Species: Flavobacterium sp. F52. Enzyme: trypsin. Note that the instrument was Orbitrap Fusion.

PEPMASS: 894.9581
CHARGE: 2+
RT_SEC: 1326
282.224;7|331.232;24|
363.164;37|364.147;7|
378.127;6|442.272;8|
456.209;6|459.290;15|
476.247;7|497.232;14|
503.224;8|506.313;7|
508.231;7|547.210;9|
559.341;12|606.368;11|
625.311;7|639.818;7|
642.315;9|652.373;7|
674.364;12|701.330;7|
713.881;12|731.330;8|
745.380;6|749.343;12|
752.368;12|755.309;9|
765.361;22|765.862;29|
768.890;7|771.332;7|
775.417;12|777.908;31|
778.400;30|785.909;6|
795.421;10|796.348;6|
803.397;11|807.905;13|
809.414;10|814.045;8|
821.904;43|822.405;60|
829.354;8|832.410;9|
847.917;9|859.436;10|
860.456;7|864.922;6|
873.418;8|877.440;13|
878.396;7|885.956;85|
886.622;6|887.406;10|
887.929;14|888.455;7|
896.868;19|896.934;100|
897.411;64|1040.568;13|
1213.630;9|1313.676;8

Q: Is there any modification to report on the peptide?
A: No reportable modification.

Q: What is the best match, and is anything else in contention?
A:
  AYQLTGDHKTDLDAIK, probability 0.99

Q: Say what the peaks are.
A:
y(3): 331.232
y(5): 559.341
y(6): 674.364
y(7): 775.417
y(9): 1040.568
y(13)++: 713.881
y(14)++: 777.908
y(15)++: 859.436
b(3): 363.164
b(4): 476.247
b(7): 749.343
b(14)++: 765.361
b(15)++: 821.904
b(7)-H2O: 731.330
precursor-H2O++: 885.956
b(14)++ isotope: 765.862
b(15)++ isotope: 822.405

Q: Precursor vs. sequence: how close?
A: Compared with the calculated m/z (894.9600), the error amounts to -2.1 ppm.

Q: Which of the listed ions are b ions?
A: b3, b4, b7, b14 and b15.

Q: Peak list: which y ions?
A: y3, y5, y6, y7, y9, y13, y14 and y15.